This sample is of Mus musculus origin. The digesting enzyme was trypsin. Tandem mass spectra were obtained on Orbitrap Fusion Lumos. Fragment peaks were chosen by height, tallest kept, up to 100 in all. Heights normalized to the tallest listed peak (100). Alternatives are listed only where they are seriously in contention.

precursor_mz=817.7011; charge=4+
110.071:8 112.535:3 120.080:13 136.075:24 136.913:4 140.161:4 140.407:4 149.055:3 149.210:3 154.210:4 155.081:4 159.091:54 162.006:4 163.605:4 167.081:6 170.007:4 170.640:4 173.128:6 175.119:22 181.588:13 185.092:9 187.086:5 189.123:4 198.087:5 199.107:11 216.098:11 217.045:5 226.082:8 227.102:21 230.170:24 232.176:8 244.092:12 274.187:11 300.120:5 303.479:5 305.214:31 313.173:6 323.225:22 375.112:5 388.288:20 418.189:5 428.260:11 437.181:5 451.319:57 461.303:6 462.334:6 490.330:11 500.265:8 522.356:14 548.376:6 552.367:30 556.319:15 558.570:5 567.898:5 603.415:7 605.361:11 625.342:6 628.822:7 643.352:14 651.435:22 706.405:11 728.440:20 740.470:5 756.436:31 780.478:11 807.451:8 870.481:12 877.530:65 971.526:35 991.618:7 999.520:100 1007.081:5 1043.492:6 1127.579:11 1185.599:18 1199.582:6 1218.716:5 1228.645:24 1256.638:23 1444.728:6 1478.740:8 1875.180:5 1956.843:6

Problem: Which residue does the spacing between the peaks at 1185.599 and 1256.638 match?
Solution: The spacing of 71.039 matches alanine (A), whose residue mass is 71.037.

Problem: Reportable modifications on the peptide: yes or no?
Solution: Yes, it is modified: a TMTpro tag on K18 and a TMTpro tag on K24.

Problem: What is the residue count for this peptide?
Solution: 24 residues.

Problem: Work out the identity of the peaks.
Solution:
451.319,y1 +K[TMTpro]
552.367,y2 +T
651.435,y3 +V
780.478,y4 +E
877.530,y5 +P
740.470,y8^2 +GK[TMTpro]L
428.260,b4
556.319,b5 +Q
643.352,b6 +S
756.436,b7 +I
870.481,b8 +N
999.520,b9 +E
500.265,b9^2
1185.599,b10 +W
1256.638,b11 +A
628.822,b11^2
625.342,b6-H2O
313.173,b6-H2O^2
728.440,a7
971.526,a9
1228.645,a11
198.087,internal QS-H2O
199.107,internal PE-CO
216.098,internal QS
226.082,internal NE-H2O
227.102,internal PE
244.092,internal NE
462.334,internal GK[TMTpro]-CO
490.330,internal GK[TMTpro]
603.415,internal GK[TMTpro]L
605.361,internal DGK[TMTpro]
706.405,internal TDGK[TMTpro]
159.091,immonium W
305.214,whole tag

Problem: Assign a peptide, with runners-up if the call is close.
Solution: RSALQSINEWASQTTDGK[TMTpro]LPEVTK[TMTpro]
Confidence: 0.99

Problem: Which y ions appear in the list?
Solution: y1, y2, y3, y4, y5 and y8.

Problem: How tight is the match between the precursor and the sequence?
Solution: A theoretical m/z of 817.7012 puts the error at -0.1 ppm.

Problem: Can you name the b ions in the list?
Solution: b4, b5, b6, b7, b8, b9, b10 and b11.

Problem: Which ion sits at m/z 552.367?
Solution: m/z 552.367 is due to y2, that is, the last 2 residues (TK), charge 1+.